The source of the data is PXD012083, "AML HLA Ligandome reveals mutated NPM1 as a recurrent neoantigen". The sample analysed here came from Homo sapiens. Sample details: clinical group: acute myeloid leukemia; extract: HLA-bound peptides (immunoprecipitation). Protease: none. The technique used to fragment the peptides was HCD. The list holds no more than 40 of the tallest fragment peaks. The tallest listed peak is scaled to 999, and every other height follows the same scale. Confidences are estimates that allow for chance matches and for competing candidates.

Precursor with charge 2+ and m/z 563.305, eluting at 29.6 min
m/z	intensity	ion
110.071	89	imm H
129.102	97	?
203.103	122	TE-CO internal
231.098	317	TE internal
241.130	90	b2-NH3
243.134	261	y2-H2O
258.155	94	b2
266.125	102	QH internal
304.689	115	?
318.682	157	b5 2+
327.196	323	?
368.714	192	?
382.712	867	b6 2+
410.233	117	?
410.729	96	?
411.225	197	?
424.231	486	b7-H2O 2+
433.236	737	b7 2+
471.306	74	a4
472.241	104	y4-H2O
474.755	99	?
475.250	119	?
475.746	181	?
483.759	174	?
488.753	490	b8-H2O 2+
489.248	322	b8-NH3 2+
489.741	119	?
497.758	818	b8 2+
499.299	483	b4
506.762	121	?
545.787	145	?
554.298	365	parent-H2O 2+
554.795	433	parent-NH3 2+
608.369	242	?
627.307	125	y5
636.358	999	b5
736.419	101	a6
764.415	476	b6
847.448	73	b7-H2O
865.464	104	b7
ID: TRLQHQTEL (0.99)
Modifications: none
Formula: C47H80N16O16
Calculated mass: 1124.5938 Da
Intensity explained: 78%
Bond coverage: 6 of 8
Observed mass: 1124.595 Da